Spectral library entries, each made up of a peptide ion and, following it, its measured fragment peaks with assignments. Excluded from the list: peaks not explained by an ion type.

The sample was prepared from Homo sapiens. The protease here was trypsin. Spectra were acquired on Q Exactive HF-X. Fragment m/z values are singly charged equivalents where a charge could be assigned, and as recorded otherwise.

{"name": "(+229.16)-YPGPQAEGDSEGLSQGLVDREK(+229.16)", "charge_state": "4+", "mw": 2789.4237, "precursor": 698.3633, "masses": [101.071, 102.055, 136.076, 173.092, 199.071, 201.087, 217.082, 226.119, 230.170, 258.108, 274.103, 365.238, 376.276, 380.193, 393.233, 505.319, 547.308, 644.360, 661.420, 744.428, 759.421, 772.419, 815.460, 843.456, 875.515, 972.499, 1045.620, 1156.651, 1173.680, 1260.711, 1373.796, 1430.816, 1541.844, 1559.860, 1646.891, 1743.898, 1761.916, 1800.933, 1818.939, 1929.970, 1947.983, 2019.020], "heights": [4, 7, 8, 4, 4, 8, 4, 22, 36, 4, 4, 6, 13, 7, 40, 4, 100, 8, 18, 6, 4, 45, 4, 22, 5, 6, 15, 4, 10, 45, 12, 77, 4, 19, 40, 4, 12, 7, 41, 7, 12, 8], "ann": ["Imm-Q", "Imm-E", "Imm-Y", "int(AE-CO)", "int(SE-H2O)", "int(AE)", "int(SE)", "int(PQ)", "intact tag", "int(AEG)", "int(SEG)", "a1", "y1", "int(PGPQ)", "b1", "y2", "b3", "b4", "y3", "a5", "y4-NH3", "b5", "a6", "b6", "y5", "b7", "y7", "y8-NH3", "y8", "y9", "y10", "y11", "y12-H2O", "y12", "y13", "y14-H2O", "y14", "y15-H2O", "y15", "y16-H2O", "y16", "y17"]}
Estimated probability: 0.99

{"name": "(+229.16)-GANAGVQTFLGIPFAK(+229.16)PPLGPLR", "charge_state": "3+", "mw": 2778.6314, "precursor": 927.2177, "masses": [101.071, 120.081, 175.119, 212.103, 230.114, 230.170, 358.228, 442.277, 472.272, 543.309, 600.331, 671.404, 673.424, 699.400, 732.441, 749.467, 827.458, 910.495, 1047.581, 1057.563, 1075.575, 1106.725, 1177.763, 1188.658, 1245.678, 1324.831, 1330.770, 1358.764, 1404.859, 1421.884, 1534.967, 1591.988, 1705.075, 2031.180], "heights": [3, 13, 6, 6, 2, 26, 3, 2, 5, 4, 20, 5, 6, 32, 7, 24, 15, 29, 2, 10, 9, 6, 7, 5, 16, 4, 2, 6, 3, 100, 3, 11, 3, 4], "ann": ["Imm-Q", "Imm-F", "y1", "int(QT-H2O)", "int(QT)", "intact tag", "b2", "y4", "b3", "b4", "b5", "a6", "int(PFAK(+229.16))", "b6", "y7-NH3", "y7", "b7", "b8-H2O", "a9", "b9-H2O", "b9", "y8", "y9", "b10", "b11", "y10", "a12", "b12", "y11-NH3", "y11", "y12", "y13", "y14", "b16"]}
Estimated probability: 0.99

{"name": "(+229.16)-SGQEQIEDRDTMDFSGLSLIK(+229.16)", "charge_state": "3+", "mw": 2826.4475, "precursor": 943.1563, "masses": [101.071, 102.055, 120.081, 230.170, 317.202, 376.276, 489.360, 502.282, 602.444, 631.325, 689.476, 759.383, 859.580, 872.467, 946.614, 1001.508, 1093.683, 1116.536, 1387.664, 1711.924, 1734.780, 1826.950, 1968.868, 2025.899, 2110.985, 2138.983, 2208.001, 2226.017, 2311.100, 2339.096, 2452.172, 2511.242, 2827.451], "heights": [3, 2, 3, 20, 3, 19, 9, 3, 4, 4, 7, 6, 4, 4, 2, 5, 11, 6, 7, 9, 28, 4, 2, 5, 3, 4, 3, 8, 2, 4, 4, 2, 100], "ann": ["Imm-Q", "Imm-E", "Imm-F", "intact tag", "b1", "y1", "y2", "b3", "y3", "b4", "y4", "b5", "y6", "b6", "y7", "b7", "y8", "b8", "b10", "y13", "b13", "y14", "b15", "b16", "a17", "b17", "b18-H2O", "b18", "a19", "b19", "b20", "y20", "p"]}
Estimated probability: 0.99